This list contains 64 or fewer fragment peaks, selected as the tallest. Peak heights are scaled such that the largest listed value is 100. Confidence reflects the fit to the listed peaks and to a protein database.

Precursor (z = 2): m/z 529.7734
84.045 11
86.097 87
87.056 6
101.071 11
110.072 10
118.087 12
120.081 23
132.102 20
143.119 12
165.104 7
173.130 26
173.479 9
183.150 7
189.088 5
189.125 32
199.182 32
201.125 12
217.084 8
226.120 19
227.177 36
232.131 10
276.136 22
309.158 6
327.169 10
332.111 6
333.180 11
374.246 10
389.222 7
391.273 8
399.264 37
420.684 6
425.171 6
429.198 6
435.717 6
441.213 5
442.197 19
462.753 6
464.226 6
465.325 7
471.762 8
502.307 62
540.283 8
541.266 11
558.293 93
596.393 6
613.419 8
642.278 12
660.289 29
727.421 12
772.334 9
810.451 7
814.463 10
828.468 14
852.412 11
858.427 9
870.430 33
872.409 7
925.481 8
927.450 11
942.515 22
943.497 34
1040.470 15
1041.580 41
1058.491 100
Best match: SISEDQPLGL (90%)
Modifications: none | Chemical formula: C45H75N11O18 | Monoisotopic mass: 1057.5292 Da | Mass error: +2.9 ppm | Intensity explained: 30% | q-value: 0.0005 | From protein: Transcriptional activator MN1 (MN1, Q10571) | Neutral mass: 1057.532 Da
Fragment ions: 132.102 y1+ | 189.125 y2+ | 399.264 y4+ | 858.427 y8+ | 201.125 b2+ | 660.289 b6+ | 870.430 b8+ | 927.450 b9+ | 642.278 b6-H2O+ | 852.412 b8-H2O+ | 173.130 a2+ | 332.111 internal SED | 84.045 E-H2O immonium | 86.097 L/I immonium | 101.071 Q immonium
Probable second peptide in the scan: ILFQPQTNV, 2+, precursor 530.30. Ions: 118.087 y1+ | 227.177 b2+ | 232.131 y2+ | 333.180 y3+ | 374.246 b3+ | 502.307 b4+ | 558.293 y5+ | 727.421 b6+ | 828.468 b7+ | 942.515 b8+

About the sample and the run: organism=Homo sapiens. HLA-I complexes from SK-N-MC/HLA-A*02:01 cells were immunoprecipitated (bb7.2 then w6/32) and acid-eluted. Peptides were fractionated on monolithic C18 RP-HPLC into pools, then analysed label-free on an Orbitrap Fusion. Sample details: run type: fraction series; strain: SK-N-MC expressing HLA-A*02:01; material: cells; health: Ewing sarcoma; treatment: untreated; extract: HLA class I peptides (bb7.2 immunoprecipitation); fraction: 1. The spectra come from peptides that were not subjected to protease digestion. The measurements were made on Orbitrap Fusion.